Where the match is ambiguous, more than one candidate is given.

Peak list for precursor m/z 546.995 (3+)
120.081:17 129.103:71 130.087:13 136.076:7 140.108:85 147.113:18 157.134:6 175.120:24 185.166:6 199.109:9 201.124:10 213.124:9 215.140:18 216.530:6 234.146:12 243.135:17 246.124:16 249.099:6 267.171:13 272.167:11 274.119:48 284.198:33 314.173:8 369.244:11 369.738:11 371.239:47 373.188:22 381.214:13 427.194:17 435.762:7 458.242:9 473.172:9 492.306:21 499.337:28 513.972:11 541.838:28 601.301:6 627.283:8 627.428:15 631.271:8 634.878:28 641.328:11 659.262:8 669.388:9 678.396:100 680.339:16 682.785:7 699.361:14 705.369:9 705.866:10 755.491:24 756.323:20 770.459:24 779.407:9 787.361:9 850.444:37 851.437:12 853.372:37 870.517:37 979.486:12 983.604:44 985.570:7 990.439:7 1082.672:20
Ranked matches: {"VK[+56.0262]SWVIDQKKPVR": "90%"}
Theoretical neutral mass: 1637.9617 Da
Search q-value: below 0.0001
Protein's organism: Homo sapiens
Observed mass: 1637.963 Da
Peak labels:
678.396 → y11++
274.119 → int. SW
371.239 → y3
983.604 → y8
870.517 → y7
284.198 → b2
499.337 → y4
541.838 → y9++
634.878 → b10++
755.491 → y6
175.120 → y1
770.459 → y12++
373.188 → int. SWV
492.306 → y8++
1082.672 → y9
246.124 → int. SW-CO
627.428 → y5
267.171 → b2-NH3
369.738 → y6-NH3++
513.972 → y12+++
669.388 → y11-H2O++
458.242 → int. K[+56.0262]SW
435.762 → y7++

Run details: The sample was sourced from Homo sapiens. Recorded for this sample: strain: U2OS; material: cells (histone gel bands from total extract). The protease used was trypsin. Setup: Q Exactive HF, HCD.